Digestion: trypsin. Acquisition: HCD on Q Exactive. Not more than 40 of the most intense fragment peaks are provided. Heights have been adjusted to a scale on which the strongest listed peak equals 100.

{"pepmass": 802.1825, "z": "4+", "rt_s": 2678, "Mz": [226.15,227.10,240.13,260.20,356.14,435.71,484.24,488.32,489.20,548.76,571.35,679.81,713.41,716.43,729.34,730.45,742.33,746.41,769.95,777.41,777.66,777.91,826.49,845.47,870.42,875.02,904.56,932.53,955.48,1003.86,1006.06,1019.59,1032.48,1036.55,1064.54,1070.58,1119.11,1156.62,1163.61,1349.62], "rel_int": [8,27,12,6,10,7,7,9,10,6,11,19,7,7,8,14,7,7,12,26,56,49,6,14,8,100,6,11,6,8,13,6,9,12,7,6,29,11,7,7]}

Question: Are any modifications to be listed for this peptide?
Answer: Modifications to report: none.

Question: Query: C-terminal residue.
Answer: Arginine, symbol R.

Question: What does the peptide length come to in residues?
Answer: The peptide is 27 residues long.

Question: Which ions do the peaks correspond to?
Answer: KP internal (226.15), PE internal (227.10), PEE internal (356.14), PEEK internal (484.24), y4 (488.32), PEFD internal (489.20), y12++ (713.41), b12++ (729.34), y6 (730.45), PEEKEE internal (742.33), y19+++ (746.41), y13++ (769.95), y26++++ (777.41), y26++++ M+1 (777.66), y26++++ M+2 (777.91), y14++ (826.49), y7 (845.47), y15++ (875.02), y16++ (932.53), y25+++ (1003.86), y17++ (1006.06), y18++ (1070.58), y19++ (1119.11), y10 (1156.62)

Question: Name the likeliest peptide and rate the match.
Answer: {"VPEEKEEKPEFDPILLRPVDDLELTVR": "99%"}